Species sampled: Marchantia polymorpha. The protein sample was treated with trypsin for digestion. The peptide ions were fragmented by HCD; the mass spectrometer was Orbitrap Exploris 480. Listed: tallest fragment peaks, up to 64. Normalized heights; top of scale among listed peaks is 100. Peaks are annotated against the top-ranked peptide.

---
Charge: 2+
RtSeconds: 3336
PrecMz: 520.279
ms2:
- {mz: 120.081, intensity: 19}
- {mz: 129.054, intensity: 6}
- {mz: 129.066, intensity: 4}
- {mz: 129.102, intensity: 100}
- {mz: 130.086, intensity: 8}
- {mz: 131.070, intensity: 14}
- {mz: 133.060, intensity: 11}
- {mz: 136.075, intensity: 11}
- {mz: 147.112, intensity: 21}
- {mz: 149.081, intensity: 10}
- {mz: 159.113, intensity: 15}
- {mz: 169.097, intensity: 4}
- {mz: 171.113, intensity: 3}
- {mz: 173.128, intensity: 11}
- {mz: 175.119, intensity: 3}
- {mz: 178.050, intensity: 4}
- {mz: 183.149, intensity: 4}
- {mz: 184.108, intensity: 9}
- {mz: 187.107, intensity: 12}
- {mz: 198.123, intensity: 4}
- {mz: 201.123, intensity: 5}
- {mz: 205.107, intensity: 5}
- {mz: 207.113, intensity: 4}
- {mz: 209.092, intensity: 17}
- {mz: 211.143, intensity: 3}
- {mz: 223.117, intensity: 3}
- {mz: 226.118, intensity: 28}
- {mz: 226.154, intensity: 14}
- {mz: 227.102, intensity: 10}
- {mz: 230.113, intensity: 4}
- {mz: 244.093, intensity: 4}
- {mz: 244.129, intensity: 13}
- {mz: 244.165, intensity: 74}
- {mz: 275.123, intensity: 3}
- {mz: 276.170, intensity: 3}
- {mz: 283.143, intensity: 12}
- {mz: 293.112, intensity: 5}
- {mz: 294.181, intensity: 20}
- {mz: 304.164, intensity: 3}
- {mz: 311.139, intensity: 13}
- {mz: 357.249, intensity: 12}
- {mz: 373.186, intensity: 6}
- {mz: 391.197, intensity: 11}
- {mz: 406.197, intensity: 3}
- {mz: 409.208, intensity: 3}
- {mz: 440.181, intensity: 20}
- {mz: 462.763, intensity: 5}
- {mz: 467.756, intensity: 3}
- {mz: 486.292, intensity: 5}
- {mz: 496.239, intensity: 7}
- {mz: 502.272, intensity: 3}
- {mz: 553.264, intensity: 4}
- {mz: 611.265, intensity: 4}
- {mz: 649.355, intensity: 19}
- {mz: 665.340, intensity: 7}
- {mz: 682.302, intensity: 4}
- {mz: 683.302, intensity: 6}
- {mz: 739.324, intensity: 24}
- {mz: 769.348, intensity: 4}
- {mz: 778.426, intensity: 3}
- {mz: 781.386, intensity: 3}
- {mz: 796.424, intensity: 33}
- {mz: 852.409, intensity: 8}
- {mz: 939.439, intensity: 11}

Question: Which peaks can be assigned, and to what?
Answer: 120.081 -> Imm-F | 129.102 -> y1-H2O+ | 130.086 -> y1-NH3+ | 136.075 -> Imm-Y | 147.112 -> y1+ | 226.118 -> b2-H2O+ | 226.154 -> y2-H2O+ | 227.102 -> b2-NH3+ | 244.129 -> b2+ | 244.165 -> y2+ | 357.249 -> y3+ | 373.186 -> b3-H2O+ | 391.197 -> b3+ | 406.197 -> internal YEL | 440.181 -> internal FYE | 462.763 -> y7++ | 486.292 -> y4+ | 553.264 -> internal FYEL | 649.355 -> y5+ | 683.302 -> b5+ | 796.424 -> y6+

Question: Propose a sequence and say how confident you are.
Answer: DKFYELPK (probable, 90%)

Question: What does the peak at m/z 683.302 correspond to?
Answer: The identity of the m/z 683.302 peak is b5+: the first 5 residues (DKFYE), charge 1+.

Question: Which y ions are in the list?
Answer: y1, y2, y3, y4, y5, y6 and y7.